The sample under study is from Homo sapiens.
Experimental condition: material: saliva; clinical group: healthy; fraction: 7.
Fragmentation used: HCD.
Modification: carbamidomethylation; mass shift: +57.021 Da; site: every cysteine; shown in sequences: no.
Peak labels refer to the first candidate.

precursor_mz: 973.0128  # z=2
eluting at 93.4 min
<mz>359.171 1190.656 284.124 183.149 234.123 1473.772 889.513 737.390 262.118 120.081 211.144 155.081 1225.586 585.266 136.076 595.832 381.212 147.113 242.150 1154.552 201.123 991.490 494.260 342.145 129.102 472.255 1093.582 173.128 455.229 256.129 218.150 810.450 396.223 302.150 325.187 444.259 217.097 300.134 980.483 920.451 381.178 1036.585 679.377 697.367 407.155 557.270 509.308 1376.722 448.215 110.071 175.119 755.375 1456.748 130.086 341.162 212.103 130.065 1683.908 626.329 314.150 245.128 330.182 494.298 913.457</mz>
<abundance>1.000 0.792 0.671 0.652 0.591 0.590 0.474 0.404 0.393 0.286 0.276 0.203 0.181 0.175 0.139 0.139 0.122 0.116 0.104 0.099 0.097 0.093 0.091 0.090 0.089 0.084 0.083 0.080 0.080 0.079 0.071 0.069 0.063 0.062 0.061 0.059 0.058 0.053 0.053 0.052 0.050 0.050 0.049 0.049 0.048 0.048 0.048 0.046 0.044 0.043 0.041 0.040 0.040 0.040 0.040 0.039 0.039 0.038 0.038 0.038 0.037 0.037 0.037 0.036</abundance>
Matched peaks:
m/z 359.171: b3
m/z 1190.656: y11
m/z 284.124: PGE internal
m/z 183.149: PI-CO internal
m/z 234.123: a2
m/z 1473.772: y14
m/z 889.513: y8
m/z 737.390: y14++
m/z 262.118: b2
m/z 120.081: imm(F)
m/z 211.144: PI internal
m/z 155.081: PG internal
m/z 585.266: PGEPGF internal
m/z 136.076: imm(Y)
m/z 595.832: y11++
m/z 381.212: y3
m/z 147.113: y1
m/z 201.123: y2-NH3
m/z 494.260: PIPGE internal
m/z 342.145: b3-NH3
m/z 129.102: y1-H2O
m/z 472.255: b4
m/z 455.229: b4-NH3
m/z 218.150: y2
m/z 396.223: PLNA internal
m/z 302.150: PGF internal
m/z 325.187: PLN internal
m/z 444.259: a4
m/z 381.178: PGEP internal
m/z 1036.585: y9
m/z 679.377: y6
m/z 509.308: PLNAI internal
m/z 1376.722: y13
m/z 755.375: b7
m/z 1456.748: y14-NH3
m/z 130.086: y1-NH3
m/z 341.162: b3-H2O
m/z 1683.908: y16
m/z 626.329: b6
m/z 245.128: FP internal
m/z 494.298: y4
Candidates, best first:
- NFPIPGEPGFPLNAIYAK (prob. 99%)
Mods: none
Formula: C94H137N21O24
Calculated monoisotopic mass: 1944.0145 Da
Error: -1.8 ppm
Explained intensity: 85%
Bonds covered: 13 of 17
From protein: Actin-related protein 2/3 complex subunit 3 (ARPC3, O15145)
Taxon: Homo sapiens
Neutral mass: 1944.011 Da
Order taken from the database: N1-F2, P8-G9, P11-L12, N13-A14